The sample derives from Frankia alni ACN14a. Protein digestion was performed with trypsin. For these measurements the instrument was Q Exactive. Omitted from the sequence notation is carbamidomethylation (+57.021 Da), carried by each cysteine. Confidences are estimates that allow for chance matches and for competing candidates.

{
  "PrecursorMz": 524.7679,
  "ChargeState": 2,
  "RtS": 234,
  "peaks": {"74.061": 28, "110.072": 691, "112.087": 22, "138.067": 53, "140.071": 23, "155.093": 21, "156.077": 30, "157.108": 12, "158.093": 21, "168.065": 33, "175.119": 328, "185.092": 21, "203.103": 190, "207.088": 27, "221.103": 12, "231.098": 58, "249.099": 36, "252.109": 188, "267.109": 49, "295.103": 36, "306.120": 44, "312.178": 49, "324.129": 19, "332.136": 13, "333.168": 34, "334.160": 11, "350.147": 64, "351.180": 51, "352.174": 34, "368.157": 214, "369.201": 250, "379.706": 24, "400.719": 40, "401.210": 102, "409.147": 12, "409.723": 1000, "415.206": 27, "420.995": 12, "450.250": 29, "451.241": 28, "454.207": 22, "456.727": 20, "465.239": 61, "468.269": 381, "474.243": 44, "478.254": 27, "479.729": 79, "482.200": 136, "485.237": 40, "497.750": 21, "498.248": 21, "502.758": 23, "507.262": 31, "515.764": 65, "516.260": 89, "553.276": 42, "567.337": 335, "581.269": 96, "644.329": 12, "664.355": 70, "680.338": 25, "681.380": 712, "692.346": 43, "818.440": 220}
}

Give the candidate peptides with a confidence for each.
TEHNVVGHR
Reliability: confident, 99%

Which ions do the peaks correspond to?
* 175.12 = y1
* 312.18 = y2
* 369.20 = y3
* 468.27 = y4
* 567.34 = y5
* 681.38 = y6
* 818.44 = y7
* 409.72 = y7^2
* 474.24 = y8^2
* 231.10 = b2
* 368.16 = b3
* 482.20 = b4
* 581.27 = b5
* 680.34 = b6
* 157.11 = y1-H2O
* 158.09 = y1-NH3
* 352.17 = y3-NH3
* 451.24 = y4-NH3
* 664.36 = y6-NH3
* 401.21 = y7-NH3^2
* 465.24 = y8-H2O^2
* 350.15 = b3-H2O
* 74.06 = a1
* 203.10 = a2
* 454.21 = a4
* 553.28 = a5
* 515.76 = precursor-H2O^2
* 516.26 = precursor-NH3^2
* 249.10 = internal-EH-H2O
* 252.11 = internal-HN
* 267.11 = internal-EH
* 351.18 = internal-HNV
* 450.25 = internal-HNVV
* 110.07 = immonium H
* 112.09 = immonium R-NH3

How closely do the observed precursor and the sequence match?
Using the theoretical m/z of 524.7678, one obtains an error of +0.2 ppm.

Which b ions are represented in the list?
b2, b3, b4, b5 and b6.

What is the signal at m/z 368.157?
That's b3 at m/z 368.157, in other words the first 3 residues (TEH), charge 1+.